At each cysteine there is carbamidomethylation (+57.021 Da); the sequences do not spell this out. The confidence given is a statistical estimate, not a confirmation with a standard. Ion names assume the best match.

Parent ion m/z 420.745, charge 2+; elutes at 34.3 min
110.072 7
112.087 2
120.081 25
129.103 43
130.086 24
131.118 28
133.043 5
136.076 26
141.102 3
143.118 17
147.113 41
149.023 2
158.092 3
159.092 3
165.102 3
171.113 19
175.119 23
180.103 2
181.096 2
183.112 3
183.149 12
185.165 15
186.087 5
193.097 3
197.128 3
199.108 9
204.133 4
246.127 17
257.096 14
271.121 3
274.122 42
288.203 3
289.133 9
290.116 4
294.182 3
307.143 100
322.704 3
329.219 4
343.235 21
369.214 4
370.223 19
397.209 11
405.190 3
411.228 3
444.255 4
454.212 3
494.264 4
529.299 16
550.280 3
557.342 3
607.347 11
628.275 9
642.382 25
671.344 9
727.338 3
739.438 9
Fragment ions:
m/z 147.113: y1 +K
m/z 343.235: y3 +PV
m/z 529.299: y5 +GE
m/z 642.382: y6 +L
m/z 739.438: y7 +P
m/z 370.223: y7++
m/z 199.108: b2 +TP
m/z 369.214: b4 +LG
m/z 129.103: y1-H2O
m/z 130.086: y1-NH3
m/z 181.096: b2-H2O
m/z 294.182: b3-H2O
m/z 171.113: a2
m/z 397.209: internal PLGE
m/z 494.264: internal PLGEP
First choice: TPLGEPVK [confident]
Modified residues: none; Chemical formula: C38H65N9O12; Explained intensity: 36%; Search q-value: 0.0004; From protein: DUF7906 domain-containing protein (LOC101264054, A0A3Q7EYA0); Position in protein: 634-641; Species: Solanum lycopersicum; Stretches of unproven order: P6-V7

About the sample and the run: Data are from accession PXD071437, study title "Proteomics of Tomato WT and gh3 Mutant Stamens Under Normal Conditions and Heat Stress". The analysed material came from Solanum lycopersicum. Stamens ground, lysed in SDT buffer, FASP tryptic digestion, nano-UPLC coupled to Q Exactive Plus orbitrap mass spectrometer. For digestion, trypsin was used.